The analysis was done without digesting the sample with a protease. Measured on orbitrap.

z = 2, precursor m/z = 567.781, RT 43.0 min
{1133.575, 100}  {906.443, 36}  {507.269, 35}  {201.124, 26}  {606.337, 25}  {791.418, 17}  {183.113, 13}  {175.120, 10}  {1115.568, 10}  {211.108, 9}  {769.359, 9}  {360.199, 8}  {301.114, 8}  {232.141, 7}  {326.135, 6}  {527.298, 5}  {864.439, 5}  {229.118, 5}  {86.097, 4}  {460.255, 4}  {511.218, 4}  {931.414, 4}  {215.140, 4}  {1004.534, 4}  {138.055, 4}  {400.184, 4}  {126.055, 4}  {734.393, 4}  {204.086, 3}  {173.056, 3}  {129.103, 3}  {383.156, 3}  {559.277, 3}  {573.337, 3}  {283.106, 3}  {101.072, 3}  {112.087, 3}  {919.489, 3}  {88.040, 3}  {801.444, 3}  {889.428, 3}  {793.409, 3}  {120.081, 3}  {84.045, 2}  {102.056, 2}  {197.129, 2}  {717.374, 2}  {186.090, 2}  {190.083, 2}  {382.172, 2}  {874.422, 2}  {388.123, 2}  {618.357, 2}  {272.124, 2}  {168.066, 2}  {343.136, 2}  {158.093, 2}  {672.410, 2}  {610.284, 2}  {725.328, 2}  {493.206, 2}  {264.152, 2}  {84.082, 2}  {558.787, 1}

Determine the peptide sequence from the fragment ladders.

The precursor sits at m/z 567.781 with charge 2+, so the neutral mass is 1133.547 Da.

The y ions, taken from the C-terminus, build up from water plus a proton (19.018):
y1 175.120: +156.102 = R
y2 232.141: +57.021 = G
y3 360.199: +128.058 = Q
y4 507.269: +147.070 = F
y5 606.337: +99.068 = V
y6 734.393: +128.056 = Q
y7 791.418: +57.025 = G
y8 906.443: +115.025 = D
MH+ - last y ion: 228.11 = a gap, perhaps D + L/I, or E + V, or M + P

These singly charged ions give only part of the sequence: <gap 228.11>DGQVFQGR.

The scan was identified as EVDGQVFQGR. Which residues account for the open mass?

Gap 228.11 -> EV (228.111)
Calculated mass 1133.547 Da; observed 1133.547 Da.

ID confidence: 99%
Peak assignments: 84.045 = imm(E-H2O), 88.040 = imm(D), 101.072 = imm(Q), 102.056 = a1, 112.087 = imm(R-NH3), 120.081 = imm(F), 158.093 = y1-NH3, 173.056 = DG internal, 175.120 = y1, 201.124 = a2, 211.108 = b2-H2O, 229.118 = b2, 232.141 = y2, 272.124 = VDG internal, 301.114 = DGQ internal, 326.135 = b3-H2O, 360.199 = y3, 383.156 = b4-H2O, 400.184 = VDGQ internal, 507.269 = y4, 511.218 = b5-H2O, 606.337 = y5, 610.284 = b6-H2O, 717.374 = y6-NH3, 734.393 = y6, 791.418 = y7, 906.443 = y8